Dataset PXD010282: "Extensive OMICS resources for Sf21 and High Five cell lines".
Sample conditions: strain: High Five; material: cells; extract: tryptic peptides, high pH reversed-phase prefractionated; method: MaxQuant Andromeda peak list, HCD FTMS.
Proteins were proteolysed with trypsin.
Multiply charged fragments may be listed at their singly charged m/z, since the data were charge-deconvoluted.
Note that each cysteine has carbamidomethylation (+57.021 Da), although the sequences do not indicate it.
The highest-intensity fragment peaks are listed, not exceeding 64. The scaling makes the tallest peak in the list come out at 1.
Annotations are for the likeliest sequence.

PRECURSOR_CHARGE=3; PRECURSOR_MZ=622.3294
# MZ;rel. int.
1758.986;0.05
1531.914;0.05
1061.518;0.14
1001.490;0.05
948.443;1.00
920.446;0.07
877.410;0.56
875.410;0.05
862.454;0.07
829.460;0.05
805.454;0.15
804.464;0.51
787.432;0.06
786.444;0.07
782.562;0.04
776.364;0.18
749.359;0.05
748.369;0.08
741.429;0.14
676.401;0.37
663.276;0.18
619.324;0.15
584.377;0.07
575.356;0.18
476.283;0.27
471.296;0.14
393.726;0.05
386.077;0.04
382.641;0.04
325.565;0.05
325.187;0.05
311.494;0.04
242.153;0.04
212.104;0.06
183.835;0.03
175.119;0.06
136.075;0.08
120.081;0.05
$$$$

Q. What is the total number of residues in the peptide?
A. Residues: 16.

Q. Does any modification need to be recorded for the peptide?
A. Negative.

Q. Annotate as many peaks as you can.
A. 136.075 imm Y, 175.119 y1, 242.153 internal IQ, 393.726 y7-H2O²⁺, 476.283 y4, 575.356 y5, 619.324 b5, 676.401 y6, 748.369 b6, 786.444 y7-H2O, 787.432 y7-NH3, 804.464 y7, 877.410 b7, 920.446 a8, 948.443 b8, 1061.518 b9

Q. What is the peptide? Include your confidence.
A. ARDIYEEAIQTVTTVR
P(correct): 99%

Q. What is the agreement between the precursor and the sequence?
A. -1.4 ppm, based on a calculated m/z of 622.3303.

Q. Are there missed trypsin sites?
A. Missed sites: 1, after R2.

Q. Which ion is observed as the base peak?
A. m/z 948.443: b8, the first 8 residues (ARDIYEEA), charge 1+.